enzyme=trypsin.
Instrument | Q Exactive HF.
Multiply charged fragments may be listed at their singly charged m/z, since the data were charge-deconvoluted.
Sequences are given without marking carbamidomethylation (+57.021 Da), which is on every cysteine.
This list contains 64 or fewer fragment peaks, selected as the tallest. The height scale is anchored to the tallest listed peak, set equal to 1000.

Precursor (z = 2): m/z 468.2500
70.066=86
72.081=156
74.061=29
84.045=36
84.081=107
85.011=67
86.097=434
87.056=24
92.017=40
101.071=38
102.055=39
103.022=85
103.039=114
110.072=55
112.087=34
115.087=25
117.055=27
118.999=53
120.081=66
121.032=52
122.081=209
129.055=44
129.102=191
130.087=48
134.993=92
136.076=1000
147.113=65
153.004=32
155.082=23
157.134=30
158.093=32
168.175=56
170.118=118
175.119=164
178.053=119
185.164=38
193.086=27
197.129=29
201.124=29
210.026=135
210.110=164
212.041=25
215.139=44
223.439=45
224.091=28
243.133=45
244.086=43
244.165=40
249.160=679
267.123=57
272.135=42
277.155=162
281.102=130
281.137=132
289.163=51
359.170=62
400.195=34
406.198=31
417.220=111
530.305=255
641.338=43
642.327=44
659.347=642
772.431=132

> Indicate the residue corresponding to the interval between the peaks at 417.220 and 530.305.
Gap: 113.085 | Match: leucine or isoleucine (L/I) | Residue mass: 113.084

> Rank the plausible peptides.
1) YLELQNR | confident, 99%

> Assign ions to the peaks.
{"175.119": "y1", "289.163": "y2", "417.220": "y3", "530.305": "y4", "659.347": "y5", "772.431": "y6", "277.155": "b2", "406.198": "b3", "158.093": "y1-NH3", "272.135": "y2-NH3", "400.195": "y3-NH3", "641.338": "y5-H2O", "642.327": "y5-NH3", "249.160": "a2", "215.139": "int(LE-CO)", "243.133": "int(LE)", "84.045": "Imm-E-H2O", "86.097": "Imm-L/I", "87.056": "Imm-N", "101.071": "Imm-Q", "102.055": "Imm-E", "112.087": "Imm-R-NH3", "136.076": "Imm-Y"}

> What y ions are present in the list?
y1, y2, y3, y4, y5 and y6.